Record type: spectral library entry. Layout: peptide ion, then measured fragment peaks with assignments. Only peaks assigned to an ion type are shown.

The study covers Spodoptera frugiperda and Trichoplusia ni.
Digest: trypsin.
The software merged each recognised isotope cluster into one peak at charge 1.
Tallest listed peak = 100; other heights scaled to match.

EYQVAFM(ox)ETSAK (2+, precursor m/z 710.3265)
129.1017 4 y1-H2O
136.0757 12 Y immonium
147.1134 9 y1
200.1409 5 y2-H2O
265.1190 43 a2
275.1030 28 b2-H2O
292.1286 19 int YQ
403.1604 73 b3-H2O
406.2272 18 y4
421.1718 10 b3
535.2740 9 y5
618.3083 7 y6-CH4SO
682.3108 21 y6
765.3777 49 y7-CH4SO
829.3783 39 y7
836.4149 79 y8-CH4SO
900.4147 100 y8
935.4824 55 y9-CH4SO
999.4833 54 y9
1127.5403 8 y10
Confidence in the match: secure, 99%

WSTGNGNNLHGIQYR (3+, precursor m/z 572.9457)
159.0918 83 W immonium
175.1196 16 y1
357.1606 10 b3-H2O
466.2439 16 y3
586.3055 26 y10++
636.3484 84 y5
643.3333 13 y11++
713.8417 9 y13-NH3++
757.3719 31 y14-NH3++
773.4069 100 y6
886.4899 11 y7
1342.6685 24 y12
1530.7531 59 y14
Confidence in the match: secure, 99%

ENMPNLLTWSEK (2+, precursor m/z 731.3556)
129.1021 6 y1-H2O
147.1128 6 y1
159.0920 100 W immonium
226.0827 44 b2-H2O
244.0929 71 b2
325.1871 11 int PNL
363.1891 23 y3
549.2686 9 y4
650.3064 21 y5
763.3984 33 y6
913.4522 19 b8
Confidence in the match: secure, 99%

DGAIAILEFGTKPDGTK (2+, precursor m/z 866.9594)
129.1022 11 y1-H2O
130.0874 2 y1-NH3
157.1334 3 int AI-CO
173.0560 14 b2
185.1283 4 int AI
244.0929 67 b3
305.1822 10 y3
329.1845 6 a4
357.1762 21 b4
400.2199 12 a5
428.2147 71 b5
513.3031 5 a6
517.2621 53 y5
541.2987 19 b6
645.3623 4 y6
654.3898 3 b7
688.8806 4 y13++
803.4283 31 y8
950.4937 46 y9
1061.5254 24 y10-H2O
1079.5378 59 y10
1174.6058 7 y11-H2O
1192.6227 100 y11
1305.7041 37 y12
1376.7460 55 y13
1732.9202 35 prec
Confidence in the match: secure, 99%